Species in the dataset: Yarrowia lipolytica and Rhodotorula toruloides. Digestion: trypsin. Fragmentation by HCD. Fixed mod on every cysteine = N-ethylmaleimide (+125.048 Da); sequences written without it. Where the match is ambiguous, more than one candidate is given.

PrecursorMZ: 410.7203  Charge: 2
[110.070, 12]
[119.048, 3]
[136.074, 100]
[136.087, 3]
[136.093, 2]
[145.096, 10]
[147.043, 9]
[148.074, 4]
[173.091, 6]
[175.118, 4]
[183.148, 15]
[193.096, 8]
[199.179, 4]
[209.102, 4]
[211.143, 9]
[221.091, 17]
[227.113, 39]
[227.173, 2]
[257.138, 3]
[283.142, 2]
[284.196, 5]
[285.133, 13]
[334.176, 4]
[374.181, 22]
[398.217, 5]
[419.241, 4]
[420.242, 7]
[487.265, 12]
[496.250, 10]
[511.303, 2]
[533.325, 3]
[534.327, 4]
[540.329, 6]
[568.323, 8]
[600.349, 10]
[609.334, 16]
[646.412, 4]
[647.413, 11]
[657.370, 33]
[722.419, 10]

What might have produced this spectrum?
YGLIFHA (firm, 99%)

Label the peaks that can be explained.
immonium Y	136.074
y2	227.113
y6	657.370
y3	374.181
b2	221.091
internal-FH	285.133
y4	487.265
immonium H	110.070
y5	600.349
a2	193.096
internal-IFH	398.217
internal-GLI	284.196
internal-LI-CO	199.179
b3	334.176
y2-H2O	209.102
internal-FH-CO	257.138
internal-LIFH	511.303
internal-LI	227.173